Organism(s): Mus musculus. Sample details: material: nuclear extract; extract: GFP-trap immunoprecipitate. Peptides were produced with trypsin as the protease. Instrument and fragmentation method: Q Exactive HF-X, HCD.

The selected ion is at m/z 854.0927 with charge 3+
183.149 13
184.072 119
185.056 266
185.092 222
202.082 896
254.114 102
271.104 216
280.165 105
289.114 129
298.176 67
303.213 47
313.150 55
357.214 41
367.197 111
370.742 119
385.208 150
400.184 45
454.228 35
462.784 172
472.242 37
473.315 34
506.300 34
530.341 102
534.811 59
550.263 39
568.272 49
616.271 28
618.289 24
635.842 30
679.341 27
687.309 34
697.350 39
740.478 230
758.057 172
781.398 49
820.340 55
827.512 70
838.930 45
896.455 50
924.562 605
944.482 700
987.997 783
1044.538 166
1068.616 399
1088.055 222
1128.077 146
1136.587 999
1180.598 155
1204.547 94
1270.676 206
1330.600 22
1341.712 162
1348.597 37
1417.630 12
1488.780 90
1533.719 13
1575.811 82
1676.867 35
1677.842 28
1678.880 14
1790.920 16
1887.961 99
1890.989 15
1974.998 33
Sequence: NSSPSISPNTSFASDGSPSPLGGIKR
How sure: very strong
Molecular formula: C108H174N32O40
Theoretical neutral mass: 2559.2565 Da
Precursor error: -0.1 ppm
Explained intensity: 88%
Protein match: 5'-3' exoribonuclease 2 (Xrn2, Q9DBR1)
Residues: 469-494
Species: Mus musculus
Measured neutral mass: 2559.256 Da
Residues whose order the peaks leave open: N1-S2, P8-N9, S14-D15, P20-L21, G23-I24, K25-R26
Explained peaks:
* 184.07 = b2-H2O
* 185.06 = b2-NH3
* 185.09 = internal SP
* 202.08 = b2
* 271.10 = b3-H2O
* 280.17 = internal PSI-H2O
* 289.11 = b3
* 298.18 = internal PSI
* 303.21 = y2
* 313.15 = internal PNT
* 370.74 = y7++
* 385.21 = internal SPSI
* 400.18 = internal SPNT
* 462.78 = y9++
* 473.32 = y4
* 506.30 = y10++
* 530.34 = y5
* 534.81 = y11++
* 568.27 = b6-H2O
* 618.29 = internal PNTSFA
* 635.84 = y13++
* 740.48 = y7
* 758.06 = y23+++
* 827.51 = y8
* 838.93 = y17++
* 924.56 = y9
* 944.48 = y19++
* 988.00 = y20++
* 1044.54 = y21++
* 1068.62 = y11
* 1088.06 = y22++
* 1128.08 = y23-NH3++
* 1136.59 = y23++
* 1270.68 = y13
* 1341.71 = y14
* 1488.78 = y15
* 1575.81 = y16
* 1676.87 = y17
* 1887.96 = y19
* 1975.00 = y20